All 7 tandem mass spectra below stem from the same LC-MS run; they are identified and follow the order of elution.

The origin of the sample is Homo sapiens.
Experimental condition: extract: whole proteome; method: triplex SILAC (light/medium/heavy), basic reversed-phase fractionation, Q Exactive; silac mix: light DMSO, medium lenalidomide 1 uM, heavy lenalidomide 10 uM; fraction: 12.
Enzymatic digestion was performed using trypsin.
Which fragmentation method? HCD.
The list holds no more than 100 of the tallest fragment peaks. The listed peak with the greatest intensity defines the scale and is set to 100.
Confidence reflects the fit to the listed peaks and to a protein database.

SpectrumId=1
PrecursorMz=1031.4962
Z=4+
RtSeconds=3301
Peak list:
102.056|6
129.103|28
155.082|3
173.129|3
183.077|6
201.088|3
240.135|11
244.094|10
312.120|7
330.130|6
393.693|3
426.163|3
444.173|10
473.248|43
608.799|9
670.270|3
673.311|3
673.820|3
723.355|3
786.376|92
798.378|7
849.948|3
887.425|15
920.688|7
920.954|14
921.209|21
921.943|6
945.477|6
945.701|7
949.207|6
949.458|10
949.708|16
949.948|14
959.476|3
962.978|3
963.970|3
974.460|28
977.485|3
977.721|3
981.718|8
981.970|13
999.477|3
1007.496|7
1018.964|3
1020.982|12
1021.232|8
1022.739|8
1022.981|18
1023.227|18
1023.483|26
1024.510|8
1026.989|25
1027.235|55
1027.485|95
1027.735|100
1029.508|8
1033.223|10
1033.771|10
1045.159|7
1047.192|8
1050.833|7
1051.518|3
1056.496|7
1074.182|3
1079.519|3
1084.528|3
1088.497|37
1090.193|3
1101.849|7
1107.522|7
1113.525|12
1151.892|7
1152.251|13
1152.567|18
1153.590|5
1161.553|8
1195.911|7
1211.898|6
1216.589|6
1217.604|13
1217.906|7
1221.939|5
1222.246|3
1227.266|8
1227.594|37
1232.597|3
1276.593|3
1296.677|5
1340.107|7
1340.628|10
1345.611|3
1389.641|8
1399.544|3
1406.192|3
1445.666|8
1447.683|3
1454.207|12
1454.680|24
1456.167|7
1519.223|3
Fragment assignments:
- y5, 473.248
- y8 +PSE, 786.376
- y8^2, 393.693
- y9 +T, 887.425
- y10 +S, 974.460
- y11 +N, 1088.497
- y12 +K, 1216.589
- y12^2, 608.799
- y13 +E, 1345.611
- y13^2, 673.311
- y20^2, 1084.528
- y20^3, 723.355
- y32^3, 1151.892
- y34^3 +PE, 1227.266
- y35^4 +N, 949.207
- b2 +EA, 201.088
- b3 +E, 330.130
- b4 +N, 444.173
- b6 +PE, 670.270
- b19^2, 1056.496
- b21^2 +PL, 1161.553
- b24^2 +PME, 1340.107
- b25^2 +V, 1389.641
- b26^2 +E, 1454.207
- b29^3 +KNS, 1079.519
- y18-NH3^2, 949.458
- b2-H2O, 183.077
- b3-H2O, 312.120
- b4-H2O, 426.163
- b21-H2O^2, 1152.567
- b26-NH3^2, 1445.666
- a1, 102.056
- prec-H2O^4, 1026.989
- prec-NH3^4, 1027.235
- prec-NH3^4 iso1, 1027.485
- prec-NH3^4 iso2, 1027.735
Suggested sequence: EAENPEGEEKEAATLEVERPLPMEVEKNSTPSEPGSGR (90%)

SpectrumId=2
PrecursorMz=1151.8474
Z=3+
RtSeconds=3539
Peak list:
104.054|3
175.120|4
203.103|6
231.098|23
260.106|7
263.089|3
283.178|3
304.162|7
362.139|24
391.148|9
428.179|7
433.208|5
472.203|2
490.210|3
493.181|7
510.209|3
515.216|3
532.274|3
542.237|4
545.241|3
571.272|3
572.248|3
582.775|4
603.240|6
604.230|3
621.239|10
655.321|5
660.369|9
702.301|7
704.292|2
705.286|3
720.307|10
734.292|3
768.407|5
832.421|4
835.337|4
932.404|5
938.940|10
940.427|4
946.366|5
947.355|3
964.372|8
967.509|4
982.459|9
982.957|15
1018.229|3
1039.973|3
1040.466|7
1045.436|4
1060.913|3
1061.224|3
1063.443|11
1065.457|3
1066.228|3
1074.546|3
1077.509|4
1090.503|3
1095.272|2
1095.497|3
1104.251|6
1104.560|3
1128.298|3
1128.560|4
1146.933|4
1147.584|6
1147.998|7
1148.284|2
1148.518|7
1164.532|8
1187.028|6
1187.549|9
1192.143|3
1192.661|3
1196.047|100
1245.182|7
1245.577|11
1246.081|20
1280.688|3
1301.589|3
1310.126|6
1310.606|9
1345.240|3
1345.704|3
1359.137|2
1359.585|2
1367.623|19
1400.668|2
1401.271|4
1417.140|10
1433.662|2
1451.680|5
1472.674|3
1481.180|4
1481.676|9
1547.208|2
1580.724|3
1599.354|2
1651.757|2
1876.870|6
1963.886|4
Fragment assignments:
- y1 +R, 175.120
- y2 +E, 304.162
- y3 +E, 433.208
- y4 +V, 532.274
- y5 +K, 660.369
- y7 +GD, 832.421
- y10 +GGM, 1077.509
- y11 +S, 1164.532
- y11^2, 582.775
- y14 +SSI, 1451.680
- y15 +E, 1580.724
- y16 +A, 1651.757
- y19 +PGA, 1876.870
- y19^2, 938.940
- y20 +S, 1963.886
- y20^2, 982.459
- y21^2 +D, 1039.973
- y24^2 +PSQ, 1196.047
- y25^2 +V, 1245.577
- y27^2 +DE, 1367.623
- y28^2 +V, 1417.140
- y29^2 +Q, 1481.180
- b2 +TE, 231.098
- b3 +M, 362.139
- b4 +M, 493.181
- b5 +Q, 621.239
- b6 +V, 720.307
- b7 +D, 835.337
- b8 +E, 964.372
- b9 +V, 1063.443
- y14-H2O, 1433.662
- y22-NH3^2, 1095.497
- y24-H2O^2, 1187.028
- y26-NH3^2, 1301.589
- y29-NH3^2, 1472.674
- b6-H2O, 702.301
- b8-H2O, 946.366
- b8-NH3, 947.355
- b9-H2O, 1045.436
- a2, 203.103
- internal-MQ, 260.106
- internal-MM, 263.089
- internal-MMQ, 391.148
- internal-PSQD, 428.179
- internal-QVDE, 472.203
- immonium M, 104.054
- y20^2 iso1, 982.957
- y21^2 iso1, 1040.466
- y25^2 iso1, 1246.081
- y29^2 iso1, 1481.676
Suggested sequence: TEMMQVDEVPSQDSPGAAESSISGGMGDKVEER (99%)
Apparently also in the isolation window: FQEHIIQAPKPVEAIKRPSPDEPMTNLELK, 3+, precursor 1152.62. Ions: b4 542.237, b5 655.321, b6 768.407, y9 1074.546

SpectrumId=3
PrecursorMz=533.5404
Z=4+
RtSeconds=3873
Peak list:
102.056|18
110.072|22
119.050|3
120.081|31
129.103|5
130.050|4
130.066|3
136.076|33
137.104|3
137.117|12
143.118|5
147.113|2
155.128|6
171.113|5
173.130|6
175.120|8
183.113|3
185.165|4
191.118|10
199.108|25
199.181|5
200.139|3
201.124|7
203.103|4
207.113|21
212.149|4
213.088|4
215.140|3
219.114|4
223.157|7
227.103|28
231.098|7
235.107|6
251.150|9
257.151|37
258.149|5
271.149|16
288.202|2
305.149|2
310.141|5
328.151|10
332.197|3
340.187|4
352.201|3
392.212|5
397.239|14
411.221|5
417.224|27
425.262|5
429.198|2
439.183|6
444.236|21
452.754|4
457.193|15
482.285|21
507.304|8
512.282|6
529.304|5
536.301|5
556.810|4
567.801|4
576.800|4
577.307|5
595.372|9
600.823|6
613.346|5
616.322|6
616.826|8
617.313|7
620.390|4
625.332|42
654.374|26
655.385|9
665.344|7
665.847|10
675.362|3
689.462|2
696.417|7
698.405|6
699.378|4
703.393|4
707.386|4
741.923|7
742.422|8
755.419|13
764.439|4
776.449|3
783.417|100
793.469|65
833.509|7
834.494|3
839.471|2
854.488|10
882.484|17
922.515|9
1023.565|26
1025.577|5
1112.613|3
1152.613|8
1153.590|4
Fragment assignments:
- y1 +R, 175.120
- y2 +L, 288.202
- y3 +H, 425.262
- y4 +G, 482.285
- y5 +L, 595.372
- y6 +T, 696.417
- y7 +P, 793.469
- y7^2, 397.239
- y8 +E, 922.515
- y9 +T, 1023.565
- y9^2, 512.282
- y10 +E, 1152.613
- y10^2, 576.800
- y11^2 +P, 625.332
- y11^3, 417.224
- b3 +RTW, 444.236
- b4^2 +P, 271.149
- b5 +L, 654.374
- b6 +E, 783.417
- b6^2, 392.212
- b7 +V, 882.484
- y7-NH3, 776.449
- y8-H2O^2, 452.754
- y10-H2O^2, 567.801
- y11-H2O^2, 616.322
- a6, 755.419
- a7, 854.488
- internal-LG-CO, 143.118
- internal-LG, 171.113
- internal-PT, 199.108
- internal-ET-CO, 203.103
- internal-ET-H2O, 213.088
- internal-TL, 215.140
- internal-HL-CO, 223.157
- internal-PE, 227.103
- internal-ET, 231.098
- internal-HL, 251.150
- internal-PET-H2O, 310.141
- internal-PET, 328.151
- internal-PLE, 340.187
- internal-TEPT, 429.198
- internal-PETE, 457.193
- immonium E, 102.056
- immonium H, 110.072
- y10^2 iso1, 577.307
- y11-H2O^2 iso1, 616.826
Suggested sequence: RTWPLEVPETEPTLGHLR (99%)

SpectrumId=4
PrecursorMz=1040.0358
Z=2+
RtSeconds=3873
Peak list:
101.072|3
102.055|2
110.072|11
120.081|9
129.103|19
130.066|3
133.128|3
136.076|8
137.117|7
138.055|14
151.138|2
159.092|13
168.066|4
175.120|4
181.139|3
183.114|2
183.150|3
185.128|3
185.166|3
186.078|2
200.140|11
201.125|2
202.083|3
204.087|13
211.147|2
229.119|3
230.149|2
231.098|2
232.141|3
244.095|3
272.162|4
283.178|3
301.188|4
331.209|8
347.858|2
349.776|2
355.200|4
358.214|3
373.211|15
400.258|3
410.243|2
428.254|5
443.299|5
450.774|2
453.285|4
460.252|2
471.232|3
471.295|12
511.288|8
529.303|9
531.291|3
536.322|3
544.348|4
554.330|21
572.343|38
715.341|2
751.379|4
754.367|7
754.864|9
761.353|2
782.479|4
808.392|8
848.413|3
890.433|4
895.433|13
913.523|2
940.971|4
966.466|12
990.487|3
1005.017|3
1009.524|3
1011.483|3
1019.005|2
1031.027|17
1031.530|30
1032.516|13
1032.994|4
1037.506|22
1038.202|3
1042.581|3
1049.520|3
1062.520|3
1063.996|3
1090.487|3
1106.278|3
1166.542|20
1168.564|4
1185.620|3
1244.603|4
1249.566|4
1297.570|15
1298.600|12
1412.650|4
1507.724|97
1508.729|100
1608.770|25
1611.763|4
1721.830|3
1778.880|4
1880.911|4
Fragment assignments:
- y1 +R, 175.120
- y2 +G, 232.141
- y3 +V, 331.209
- y4 +E, 460.252
- y5 +A, 531.291
- y7 +GY, 751.379
- y8 +G, 808.392
- y9 +S, 895.433
- y10 +A, 966.466
- y11 +A, 1037.506
- y12 +E, 1166.542
- y13 +M, 1297.570
- y15 +PL, 1507.724
- y15^2, 754.367
- y16 +T, 1608.770
- y18 +GL, 1778.880
- b2 +AK, 200.140
- b3 +T, 301.188
- b4 +G, 358.214
- b5 +L, 471.295
- b6 +T, 572.343
- b8 +PL, 782.479
- b9 +M, 913.523
- b2-NH3, 183.114
- b3-H2O, 283.178
- b5-H2O, 453.285
- b6-H2O, 554.330
- a5, 443.299
- a6, 544.348
- prec-H2O^2, 1031.027
- prec-NH3^2, 1031.530
- internal-PL-CO, 183.150
- internal-EV-CO, 201.125
- internal-SGG, 202.083
- internal-PL, 211.147
- internal-EV, 229.119
- internal-KT, 230.149
- internal-TGL, 272.162
- internal-TGLT, 373.211
- internal-KTGL, 400.258
- internal-PLME, 471.232
- immonium E, 102.055
- immonium Y, 136.076
- y15^2 iso1, 754.864
- y15 iso1, 1508.729
Suggested sequence: AKTGLTPLMEAASGGYAEVGR (99%)

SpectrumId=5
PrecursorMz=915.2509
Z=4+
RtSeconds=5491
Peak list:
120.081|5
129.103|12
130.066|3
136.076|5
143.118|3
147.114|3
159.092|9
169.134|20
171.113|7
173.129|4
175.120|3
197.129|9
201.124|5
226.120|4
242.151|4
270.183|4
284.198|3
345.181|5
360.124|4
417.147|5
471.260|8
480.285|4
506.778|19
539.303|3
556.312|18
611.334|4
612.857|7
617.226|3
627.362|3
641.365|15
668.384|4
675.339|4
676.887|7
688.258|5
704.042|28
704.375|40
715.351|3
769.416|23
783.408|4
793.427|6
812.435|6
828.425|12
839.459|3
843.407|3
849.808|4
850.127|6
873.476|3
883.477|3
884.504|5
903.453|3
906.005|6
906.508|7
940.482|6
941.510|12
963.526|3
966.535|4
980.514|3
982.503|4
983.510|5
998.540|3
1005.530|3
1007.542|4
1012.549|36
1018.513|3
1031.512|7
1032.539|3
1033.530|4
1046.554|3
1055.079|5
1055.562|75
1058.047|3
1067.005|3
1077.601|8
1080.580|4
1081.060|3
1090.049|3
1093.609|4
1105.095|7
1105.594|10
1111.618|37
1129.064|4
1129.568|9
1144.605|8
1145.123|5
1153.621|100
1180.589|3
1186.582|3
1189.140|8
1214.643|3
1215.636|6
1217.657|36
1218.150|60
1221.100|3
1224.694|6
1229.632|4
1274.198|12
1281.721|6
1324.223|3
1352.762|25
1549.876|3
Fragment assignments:
- y1 +K, 147.114
- y4 +LGY, 480.285
- y10, 1077.601
- y10^2, 539.303
- y11 +H, 1214.643
- y16^2, 906.005
- y17^2 +D, 963.526
- y19^2 +PS, 1055.562
- y19^3, 704.042
- y20^2 +V, 1105.095
- y21^2 +P, 1153.621
- y21^3, 769.416
- y22^2 +A, 1189.140
- y23^2 +G, 1217.657
- y24^2 +L, 1274.198
- y24^3, 849.808
- y26^3 +AV, 906.508
- b3 +KTD, 345.181
- b6 +PWS, 715.351
- b7 +L, 828.425
- b8 +L, 941.510
- b8^2, 471.260
- b9 +A, 1012.549
- b9^2, 506.778
- b10 +V, 1111.618
- b10^2, 556.312
- b11 +L, 1224.694
- b11^2, 612.857
- b12 +G, 1281.721
- b12^2, 641.365
- b13 +A, 1352.762
- b13^2, 676.887
- b21^2, 1080.580
- y1-H2O, 129.103
- y19-H2O^2, 1046.554
- y21-NH3^2, 1145.123
- b10-H2O, 1093.609
- internal-AV-CO, 143.118
- internal-PV-CO, 169.134
- internal-AV, 171.113
- internal-SL-CO, 173.129
- internal-PV, 197.129
- internal-SL, 201.124
- internal-GAP, 226.120
- internal-LQ, 242.151
- internal-VLG, 270.183
- internal-LAV, 284.198
- internal-PWSLLA, 668.384
- immonium Y, 136.076
- immonium W, 159.092
- y19^3 iso1, 704.375
- y20^2 iso1, 1105.594
- y23^2 iso1, 1218.150
Suggested sequence: KTDPWSLLAVLGAPVPSDLQAQRHPTTGQILGYK (99%)

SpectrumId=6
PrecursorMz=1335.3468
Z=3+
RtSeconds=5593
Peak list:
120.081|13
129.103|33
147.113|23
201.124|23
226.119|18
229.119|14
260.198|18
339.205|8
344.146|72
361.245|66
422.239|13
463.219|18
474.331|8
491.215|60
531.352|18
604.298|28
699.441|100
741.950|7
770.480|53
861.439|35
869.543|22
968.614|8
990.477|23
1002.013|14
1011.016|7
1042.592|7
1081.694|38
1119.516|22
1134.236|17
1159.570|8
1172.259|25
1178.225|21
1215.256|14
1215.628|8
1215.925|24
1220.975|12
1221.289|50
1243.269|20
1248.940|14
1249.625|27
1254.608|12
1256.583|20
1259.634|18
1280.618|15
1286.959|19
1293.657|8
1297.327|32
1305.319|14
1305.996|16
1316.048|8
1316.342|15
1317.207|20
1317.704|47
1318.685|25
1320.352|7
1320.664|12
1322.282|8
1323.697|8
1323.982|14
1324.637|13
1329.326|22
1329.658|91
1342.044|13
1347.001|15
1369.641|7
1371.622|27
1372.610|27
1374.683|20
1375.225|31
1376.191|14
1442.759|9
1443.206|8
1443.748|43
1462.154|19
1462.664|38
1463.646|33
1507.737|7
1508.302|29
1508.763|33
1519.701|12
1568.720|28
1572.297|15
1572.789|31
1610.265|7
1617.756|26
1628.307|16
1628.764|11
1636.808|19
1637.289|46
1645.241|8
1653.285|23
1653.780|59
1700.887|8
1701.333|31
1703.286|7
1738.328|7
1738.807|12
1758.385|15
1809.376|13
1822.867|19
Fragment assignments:
- y1 +K, 147.113
- y2 +L, 260.198
- y3 +T, 361.245
- y4 +I, 474.331
- y5 +G, 531.352
- y7 +PA, 699.441
- y8 +A, 770.480
- y9 +V, 869.543
- y10 +V, 968.614
- y11 +L, 1081.694
- y19^2, 1042.592
- y23^2, 1317.207
- y27^2, 1572.297
- y28^2 +E, 1636.808
- y29^2 +K, 1700.887
- b2 +DI, 229.119
- b3 +D, 344.146
- b4 +F, 491.215
- b5 +L, 604.298
- b7 +KE, 861.439
- b8 +E, 990.477
- b9 +E, 1119.516
- b10 +H, 1256.583
- b11 +D, 1371.622
- b23^2, 1462.154
- b26^2 +LVV, 1617.756
- b27^2 +A, 1653.285
- y1-H2O, 129.103
- y28-NH3^2, 1628.307
- a2, 201.124
- a4, 463.219
- prec-H2O^3, 1329.326
- prec-NH3^3, 1329.658
- internal-PAG, 226.119
- internal-VAPA, 339.205
- immonium F, 120.081
- y23^2 iso1, 1317.704
- b23^2 iso1, 1462.664
- y27^2 iso1, 1572.789
- b27^2 iso1, 1653.780
Suggested sequence: DIDFLKEEEHDC[Carbamidomethyl]FLEEIMTKREDLVVAPAGITLK (99%)

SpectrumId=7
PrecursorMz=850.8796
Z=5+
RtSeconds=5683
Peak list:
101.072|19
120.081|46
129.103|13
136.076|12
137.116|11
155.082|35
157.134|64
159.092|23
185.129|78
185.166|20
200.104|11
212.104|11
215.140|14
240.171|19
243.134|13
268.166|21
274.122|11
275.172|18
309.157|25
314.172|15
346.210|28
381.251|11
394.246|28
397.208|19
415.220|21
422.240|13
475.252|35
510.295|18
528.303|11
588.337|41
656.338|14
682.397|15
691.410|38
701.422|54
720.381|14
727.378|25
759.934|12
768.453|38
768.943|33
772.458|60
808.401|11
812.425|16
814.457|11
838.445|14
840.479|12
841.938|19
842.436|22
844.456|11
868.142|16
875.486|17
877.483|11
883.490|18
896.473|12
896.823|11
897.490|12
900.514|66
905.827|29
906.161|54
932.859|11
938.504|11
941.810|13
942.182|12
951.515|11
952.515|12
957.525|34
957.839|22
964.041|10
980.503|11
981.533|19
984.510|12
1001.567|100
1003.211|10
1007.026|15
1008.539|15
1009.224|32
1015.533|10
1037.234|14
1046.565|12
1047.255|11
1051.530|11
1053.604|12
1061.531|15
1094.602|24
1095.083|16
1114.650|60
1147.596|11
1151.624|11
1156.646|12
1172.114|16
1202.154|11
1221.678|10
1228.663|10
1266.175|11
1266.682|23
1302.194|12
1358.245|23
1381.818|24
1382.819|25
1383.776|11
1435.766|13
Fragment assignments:
- y3 +GAK, 275.172
- y4 +A, 346.210
- y5 +E, 475.252
- y6 +L, 588.337
- y7 +L, 701.422
- y8 +A, 772.458
- y9 +Q, 900.514
- y10 +T, 1001.567
- y11 +L, 1114.650
- y14 +PGI, 1381.818
- y14^2, 691.410
- y16^2 +PG, 768.453
- y27^3, 951.515
- b2 +LA, 185.129
- b3 +E, 314.172
- b4 +T, 415.220
- b5 +L, 528.303
- b8 +AQI, 840.479
- b24^2, 1358.245
- b24^3, 905.827
- b28^3, 1008.539
- b34^3, 1221.678
- y1-H2O, 129.103
- y9-NH3, 883.490
- y14-H2O^2, 682.397
- y16-NH3^2, 759.934
- y18-H2O^2, 896.473
- b4-H2O, 397.208
- b5-H2O, 510.295
- a2, 157.134
- internal-PG, 155.082
- internal-AQ, 200.104
- internal-NP, 212.104
- internal-TL, 215.140
- internal-LE, 243.134
- internal-PGI, 268.166
- internal-PGPG, 309.157
- internal-PGIL, 381.251
- internal-PGPGI, 422.240
- immonium Q, 101.072
- immonium Y, 136.076
- b24^3 iso1, 906.161
- y14 iso1, 1382.819
Suggested sequence: LAETLAQIYLGKPSRPPHLLLEC[Carbamidomethyl]NPGPGILTQALLEAGAK (90%)